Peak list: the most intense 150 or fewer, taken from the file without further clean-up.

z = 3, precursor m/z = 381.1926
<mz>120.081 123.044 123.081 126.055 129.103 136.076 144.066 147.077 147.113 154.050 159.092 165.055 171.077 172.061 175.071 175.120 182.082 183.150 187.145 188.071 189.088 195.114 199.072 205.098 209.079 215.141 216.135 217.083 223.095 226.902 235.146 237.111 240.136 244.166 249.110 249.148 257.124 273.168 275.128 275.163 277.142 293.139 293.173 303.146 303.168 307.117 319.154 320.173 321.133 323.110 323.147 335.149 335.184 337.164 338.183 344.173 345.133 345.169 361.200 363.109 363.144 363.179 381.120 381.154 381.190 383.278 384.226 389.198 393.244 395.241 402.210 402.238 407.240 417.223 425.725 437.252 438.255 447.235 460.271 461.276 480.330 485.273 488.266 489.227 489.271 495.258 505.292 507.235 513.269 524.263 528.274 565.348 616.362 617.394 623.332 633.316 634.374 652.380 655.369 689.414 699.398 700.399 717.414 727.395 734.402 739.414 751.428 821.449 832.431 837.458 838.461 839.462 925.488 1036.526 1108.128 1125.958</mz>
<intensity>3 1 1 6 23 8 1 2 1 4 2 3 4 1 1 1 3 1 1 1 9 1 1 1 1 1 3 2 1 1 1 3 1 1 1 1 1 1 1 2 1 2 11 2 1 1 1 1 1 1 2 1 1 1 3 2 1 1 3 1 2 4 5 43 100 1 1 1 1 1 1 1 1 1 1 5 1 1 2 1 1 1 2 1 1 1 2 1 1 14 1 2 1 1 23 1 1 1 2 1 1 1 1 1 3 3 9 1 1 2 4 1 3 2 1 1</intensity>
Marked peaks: 623.33 = y4 | 524.26 = y3 | 189.09 = a2 | 751.43 = y5 | 136.08 = imm(Y) | 838.46 = y6 | 925.49 = y7 | 734.40 = y5-NH3 | 361.20 = y2 | 217.08 = b2 | 159.09 = imm(W) | 344.17 = y2-NH3 | 1036.53 = y8-H2O | 205.10 = y1 | 199.07 = b2-H2O | 303.17 = int(SSK) | 402.24 = int(SSKV) | 507.24 = y3-NH3 | 839.46 = y6 isotope
Assignment: SESSKVYRW, 0.99
PTMs: none; Formula: C51H76N14O16; Theoretical neutral mass: 1140.5564 Da; Share of listed intensity explained: 23%; Protein: Kelch-like protein 36 (KLHL36, Q8N4N3); Protein's organism: Homo sapiens

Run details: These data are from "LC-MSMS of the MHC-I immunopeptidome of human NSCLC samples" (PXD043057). Taxonomy: Homo sapiens. Conditions of this sample: material: lung tumor tissue; clinical group: non-small cell lung carcinoma; extract: MHC class I immunoprecipitation (W6/32), eluted peptides. Prep note: protease digestion skipped. Instrument for these spectra: orbitrap.